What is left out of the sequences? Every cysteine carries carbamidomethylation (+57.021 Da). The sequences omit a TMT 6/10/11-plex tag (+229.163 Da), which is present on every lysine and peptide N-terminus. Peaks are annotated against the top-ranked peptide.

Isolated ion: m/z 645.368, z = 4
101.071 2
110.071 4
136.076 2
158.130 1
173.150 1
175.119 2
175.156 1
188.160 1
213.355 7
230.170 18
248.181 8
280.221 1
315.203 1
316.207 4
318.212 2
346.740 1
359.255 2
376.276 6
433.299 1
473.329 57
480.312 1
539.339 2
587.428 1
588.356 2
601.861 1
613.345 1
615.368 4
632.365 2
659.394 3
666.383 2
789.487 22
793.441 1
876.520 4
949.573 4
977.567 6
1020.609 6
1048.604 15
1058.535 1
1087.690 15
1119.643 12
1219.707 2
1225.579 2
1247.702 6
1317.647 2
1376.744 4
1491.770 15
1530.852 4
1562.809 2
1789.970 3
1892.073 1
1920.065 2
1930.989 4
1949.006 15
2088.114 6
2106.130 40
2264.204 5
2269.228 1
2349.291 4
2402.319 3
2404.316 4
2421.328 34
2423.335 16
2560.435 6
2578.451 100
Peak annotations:
y1 +K: 376.276
y2 +P: 473.329
y3 +D: 588.356
y4 +A: 659.394
y6 +AK: 1087.690
y7^2 +D: 601.861
y8^2 +E: 666.383
y10 +AQ: 1530.852
y13 +STA: 1789.970
b1 +K: 587.428
b3 +SN(+0.98): 789.487
b4 +S: 876.520
b5 +T: 977.567
b6 +A: 1048.604
b7 +A: 1119.643
b8 +Q: 1247.702
b9 +E: 1376.744
b10 +D: 1491.770
b11 +A: 1562.809
b12 +K: 1920.065
b14 +AD: 2106.130
b14-18: 2088.114
a5: 949.573
a6: 1020.609
a8: 1219.707
a12: 1892.073
p: 2578.451
internal-DAKA: 615.368
Q immonium: 101.071
intact tag: 230.170
Peptide call: KSN(+0.98)STAAQEDAKADPK
Confidence: 98%
Not ruled out: none found
Modifications: deamidation on N3
Explained intensity: 72%
Bonds covered: 14 of 15
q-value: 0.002
Protein's organism: Homo sapiens
Stretches of unproven order: S2-N3

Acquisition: The sample analysed here came from Homo sapiens. The sample: material: esophageal biopsy; multiplexed: Barrett's esophagus, paired adjacent normal and non-Barrett's control biopsies. Protein digestion was performed with trypsin. Which instrument? Q Exactive HF-X. Multiply charged fragments may be listed at their singly charged m/z, since the data were charge-deconvoluted.